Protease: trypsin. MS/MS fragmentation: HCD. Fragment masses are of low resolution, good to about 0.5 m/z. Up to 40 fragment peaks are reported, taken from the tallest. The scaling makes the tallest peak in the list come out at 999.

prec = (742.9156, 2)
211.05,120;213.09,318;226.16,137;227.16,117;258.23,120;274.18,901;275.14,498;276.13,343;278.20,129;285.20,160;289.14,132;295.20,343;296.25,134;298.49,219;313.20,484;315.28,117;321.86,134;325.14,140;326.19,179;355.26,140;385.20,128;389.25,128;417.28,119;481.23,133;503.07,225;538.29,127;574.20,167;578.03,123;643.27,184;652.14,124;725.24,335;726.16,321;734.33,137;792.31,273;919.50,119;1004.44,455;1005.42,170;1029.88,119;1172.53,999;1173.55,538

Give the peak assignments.
574.20: y6
792.31: y8 +FA
1004.44: y10 +PD
538.29: y11^2 +A
1172.53: y12 +P
643.27: y13^2 +L
313.20: b3 +KAL
481.23: b5 +PA
295.20: b3-H2O
285.20: a3
503.07: y5 or y10^2
1005.42: y10 M+1
1173.55: y12 M+1

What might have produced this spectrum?
  KALPAPDFAAAVTGR (99%)

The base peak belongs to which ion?
It is y12 at m/z 1172.53: the last 12 residues (PAPDFAAAVTGR), charge 1+.

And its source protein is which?
Dimodular nonribosomal peptide synthase (dhbF, P45745), residues 2021 to 2035.

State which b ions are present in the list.
b3 and b5.